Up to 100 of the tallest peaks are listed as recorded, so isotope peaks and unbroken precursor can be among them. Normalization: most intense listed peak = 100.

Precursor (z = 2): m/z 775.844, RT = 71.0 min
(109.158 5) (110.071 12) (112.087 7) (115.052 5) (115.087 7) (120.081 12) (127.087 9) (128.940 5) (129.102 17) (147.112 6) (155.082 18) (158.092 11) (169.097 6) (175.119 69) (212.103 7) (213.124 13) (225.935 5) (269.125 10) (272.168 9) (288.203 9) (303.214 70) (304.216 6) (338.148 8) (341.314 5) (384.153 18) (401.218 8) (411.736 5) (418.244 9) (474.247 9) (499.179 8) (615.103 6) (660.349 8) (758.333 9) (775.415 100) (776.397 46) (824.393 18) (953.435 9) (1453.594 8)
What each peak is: 112.09 [R-17 immonium] | 115.05 [int. GG] | 120.08 [F immonium] | 127.09 [a2] | 155.08 [b2] | 158.09 [y1-17] | 175.12 [y1] | 212.10 [b3] | 269.13 [b4] | 303.21 [y2] | 304.22 [y2 13C] | 384.15 [b5] | 401.22 [y3-17] | 418.24 [y3] | 499.18 [b6] | 824.39 [y7] | 953.44 [y8]
Peptide call: PGGGDDVESFGDDKR
Certainty: 99%
Modifications: none | Intensity explained: 50% | Cleavages seen: 10 of 14 | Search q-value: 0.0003 | Protein: Subtilase-like serine protease (VLE, A9ZNH0) | Taxon: Chlamydomonas reinhardtii | Termini: one end was not made by the enzyme | Order not shown by the fragments: P1-G2, S9-D12

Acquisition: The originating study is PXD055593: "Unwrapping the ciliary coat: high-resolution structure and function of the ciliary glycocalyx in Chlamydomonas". Sample organism: Chlamydomonas reinhardtii. Experimental condition: strain: M32; genotype: wild type; material: isolated cilia. Protein digestion was performed with trypsin. Instrument: Q Exactive HF; fragmentation: HCD.